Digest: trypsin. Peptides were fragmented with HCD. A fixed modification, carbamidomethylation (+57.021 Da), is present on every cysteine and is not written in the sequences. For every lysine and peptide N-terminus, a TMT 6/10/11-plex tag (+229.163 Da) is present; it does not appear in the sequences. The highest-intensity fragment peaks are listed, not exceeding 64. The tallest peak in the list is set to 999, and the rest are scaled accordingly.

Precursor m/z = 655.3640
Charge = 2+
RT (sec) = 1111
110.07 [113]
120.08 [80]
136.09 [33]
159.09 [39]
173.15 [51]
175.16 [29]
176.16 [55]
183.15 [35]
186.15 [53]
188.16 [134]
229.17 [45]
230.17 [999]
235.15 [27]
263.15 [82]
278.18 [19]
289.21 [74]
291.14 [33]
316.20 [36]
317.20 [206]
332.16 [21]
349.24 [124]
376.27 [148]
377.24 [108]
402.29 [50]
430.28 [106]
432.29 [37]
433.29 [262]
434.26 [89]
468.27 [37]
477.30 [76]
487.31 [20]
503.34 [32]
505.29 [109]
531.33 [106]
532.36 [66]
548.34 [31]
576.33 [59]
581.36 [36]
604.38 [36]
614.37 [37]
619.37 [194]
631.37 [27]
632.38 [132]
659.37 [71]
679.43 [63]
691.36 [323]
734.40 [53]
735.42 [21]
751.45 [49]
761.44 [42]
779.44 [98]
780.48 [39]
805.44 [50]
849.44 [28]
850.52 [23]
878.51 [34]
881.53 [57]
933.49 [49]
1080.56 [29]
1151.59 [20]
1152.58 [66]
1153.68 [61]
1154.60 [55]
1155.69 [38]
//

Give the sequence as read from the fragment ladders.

Given a precursor m/z of 655.3640 and a charge of 2+, the neutral mass equals 1308.713 Da.

For the y series, read from the C-terminus and start from water plus a proton (19.018):
y1 376.27: +357.25 = K(+229.16)
y2 433.29: +57.02 = G
y3 619.37: +186.08 = W
y4 734.40: +115.03 = D
y5 805.44: +71.04 = A
y? 933.49: +128.05 = tentatively Q, or A + G, order unknown
Between the last y ion and the whole peptide (MH+): 376.23 = F with the terminal +229.16

b series, N-terminal residue first, counted from a proton (1.007):
b1 377.24: +376.23 = F with the terminal +229.16
b2 434.26: +57.02 = G
b3 505.29: +71.03 = A
b4 576.33: +71.04 = A
b5 691.36: +115.03 = D
MH+ less water exceeds the last b ion by 600.35, corresponding to a gap, left open

FGAADWGK, calculated mass 1308.723 Da, is the peptide that was matched.

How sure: secure, 99%
Peak assignments: 120.08 Imm-F; 159.09 Imm-W; 230.17 whole tag; 349.24 a1; 376.27 y1; 377.24 b1; 433.29 y2; 434.26 b2; 477.30 a3; 505.29 b3; 548.34 a4; 576.33 b4; 619.37 y3; 691.36 b5; 734.40 y4; 805.44 y5; 933.49 y7
Likely also present: SLTTFVGK, charge 2, m/z 655.90; its peaks: 430.28 b2; 531.33 b3; 532.36 y3; 632.38 b4; 679.43 y4; 779.44 b5; 780.48 y5; 878.51 b6; 881.53 y6